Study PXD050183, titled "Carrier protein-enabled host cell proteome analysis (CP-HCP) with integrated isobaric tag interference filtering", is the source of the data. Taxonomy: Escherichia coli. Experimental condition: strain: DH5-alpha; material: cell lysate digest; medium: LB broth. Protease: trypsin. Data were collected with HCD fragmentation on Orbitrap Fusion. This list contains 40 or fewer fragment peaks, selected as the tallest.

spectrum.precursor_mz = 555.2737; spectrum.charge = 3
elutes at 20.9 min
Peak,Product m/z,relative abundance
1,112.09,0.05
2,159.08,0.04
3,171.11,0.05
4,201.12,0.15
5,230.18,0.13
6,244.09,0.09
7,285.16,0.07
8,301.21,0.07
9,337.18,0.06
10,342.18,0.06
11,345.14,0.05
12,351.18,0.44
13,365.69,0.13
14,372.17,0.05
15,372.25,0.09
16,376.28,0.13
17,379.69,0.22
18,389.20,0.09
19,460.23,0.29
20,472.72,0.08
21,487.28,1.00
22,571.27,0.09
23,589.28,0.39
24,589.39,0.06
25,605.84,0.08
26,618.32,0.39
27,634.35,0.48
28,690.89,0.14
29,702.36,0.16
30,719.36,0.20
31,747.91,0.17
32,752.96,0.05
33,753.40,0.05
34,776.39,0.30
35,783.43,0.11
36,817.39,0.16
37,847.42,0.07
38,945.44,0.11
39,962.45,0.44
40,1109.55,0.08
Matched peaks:
- 389.20: y3+
- 460.23: y4+
- 589.28: y5+
- 702.36: y6+
- 817.39: y7+
- 945.44: y9+
- 372.25: b2+
- 487.28: b3+
- 618.32: b4+
- 719.36: b5+
- 776.39: b6+
- 847.42: b7+
- 962.45: b8+
- 372.17: y3-NH3+
- 571.27: y5-H2O+
- 159.08: int TG
- 244.09: int GAD
- 345.14: int TGAD
- 112.09: immonium R-NH3
Candidate sequences: {"[TMT6plex]-AADMTGADIEAMT[Dehydrated]R": "85%"}
Modifications: a TMT 6/10/11-plex tag on the N-terminus and dehydration on T13 | Precursor error: +5.1 ppm | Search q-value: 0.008 | Precursor neutral mass: 1662.799 Da | Order not shown by the fragments: A1-A2, M12-R14